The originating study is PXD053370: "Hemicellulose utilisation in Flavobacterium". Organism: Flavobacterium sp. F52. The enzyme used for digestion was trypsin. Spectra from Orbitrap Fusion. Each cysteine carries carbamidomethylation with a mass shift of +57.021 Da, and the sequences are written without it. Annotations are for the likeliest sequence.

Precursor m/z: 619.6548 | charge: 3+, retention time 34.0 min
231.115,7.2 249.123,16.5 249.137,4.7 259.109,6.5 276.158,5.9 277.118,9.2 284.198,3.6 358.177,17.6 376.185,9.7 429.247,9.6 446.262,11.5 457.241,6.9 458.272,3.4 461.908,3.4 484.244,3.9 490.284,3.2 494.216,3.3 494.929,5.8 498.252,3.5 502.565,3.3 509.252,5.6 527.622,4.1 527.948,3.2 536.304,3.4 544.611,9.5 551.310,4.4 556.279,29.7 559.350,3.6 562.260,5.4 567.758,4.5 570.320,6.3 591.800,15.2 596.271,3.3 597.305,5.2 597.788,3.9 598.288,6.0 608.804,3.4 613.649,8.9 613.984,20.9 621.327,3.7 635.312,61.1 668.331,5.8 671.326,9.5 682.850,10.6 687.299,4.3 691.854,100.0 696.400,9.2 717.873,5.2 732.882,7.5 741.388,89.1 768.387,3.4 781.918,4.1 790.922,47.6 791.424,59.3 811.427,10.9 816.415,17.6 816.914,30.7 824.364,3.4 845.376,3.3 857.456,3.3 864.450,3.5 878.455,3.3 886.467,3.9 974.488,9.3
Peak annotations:
a2 249.123
b2-18 259.109
y2 276.158
b2 277.118
IGL internal 284.198
b3-18 358.177
b3 376.185
y4 446.262
b4-18 457.241
y9^2 556.279
b5-18 570.320
y10^2 591.800
precursor-18^3 613.649
precursor-17^3 613.984
y11^2 635.312
y12-18^2 682.850
y12^2 691.854
y6 696.400
y13-17^2 732.882
y13^2 741.388
y14-18^2 781.918
y14^2 790.922
y14^2 isotope 791.424
y7 811.427
y15^2 864.450
y8 974.488
Candidate sequences: {"EFVVLSAHYDHIGLEK": 0.50, "EFVVLSAHYDHIGIEK": 0.50}
The sequence fits with Ile and with Leu.
Precursor neutral mass: 1855.943 Da